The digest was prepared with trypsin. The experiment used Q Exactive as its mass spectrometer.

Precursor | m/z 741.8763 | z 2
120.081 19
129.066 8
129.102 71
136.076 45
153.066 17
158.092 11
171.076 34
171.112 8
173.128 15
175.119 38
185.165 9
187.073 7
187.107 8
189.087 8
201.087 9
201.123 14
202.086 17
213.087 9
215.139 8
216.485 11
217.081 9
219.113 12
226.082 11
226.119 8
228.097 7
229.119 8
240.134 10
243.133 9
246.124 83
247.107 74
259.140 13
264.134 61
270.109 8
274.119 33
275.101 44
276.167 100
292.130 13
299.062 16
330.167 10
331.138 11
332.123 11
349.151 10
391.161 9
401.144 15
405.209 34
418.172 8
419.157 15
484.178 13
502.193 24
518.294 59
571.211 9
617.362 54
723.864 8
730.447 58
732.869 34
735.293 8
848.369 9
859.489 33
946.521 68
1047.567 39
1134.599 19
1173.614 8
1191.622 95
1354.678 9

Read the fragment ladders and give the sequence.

The 2+ precursor at m/z 741.8763 corresponds to a neutral mass of 1481.738 Da.

The y ions, taken from the C-terminus, build up from water plus a proton (19.018):
y1 175.119: +156.101 = R
y2 276.167: +101.048 = T
y3 405.209: +129.042 = E
y4 518.294: +113.085 = L/I
y5 617.362: +99.068 = V
y6 730.447: +113.085 = L/I
y7 859.489: +129.042 = E
y8 946.521: +87.032 = S
y9 1047.567: +101.046 = T
y10 1134.599: +87.032 = S
y11 1191.622: +57.023 = G
y12 1354.678: +163.056 = Y
From: last y ion; to: whole peptide (MH+); difference: 128.07 = Q

b ladder from the N-terminus, baseline proton = 1.007:
b2 292.130: +291.123 = possibly Q + Y (order not shown)
b3 349.151: +57.021 = G

The peptide matched here is QYGSTSELVIETR; its mass is calculated as 1481.736 Da. These steps cannot tell L from I.

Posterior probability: 99%
Marked peaks: imm. Y (136.076) | y1-NH3+ (158.092) | int ST-H2O (171.076) | y1+ (175.119) | int ST (189.087) | int EL-CO (215.139) | int SE (217.081) | int EL (243.133) | y2-NH3+ (259.140) | a2+ (264.134) | b2-H2O+ (274.119) | b2-NH3+ (275.101) | y2+ (276.167) | b2+ (292.130) | int SEL (330.167) | b3-H2O+ (331.138) | b3-NH3+ (332.123) | b3+ (349.151) | y3+ (405.209) | b4-H2O+ (418.172) | b4-NH3+ (419.157) | y4+ (518.294) | y5+ (617.362) | y6+ (730.447) | precursor-H2O++ (732.869) | b7-H2O+ (735.293) | y7+ (859.489) | y8+ (946.521) | y9+ (1047.567) | y10+ (1134.599) | y11-H2O+ (1173.614) | y11+ (1191.622) | y12+ (1354.678)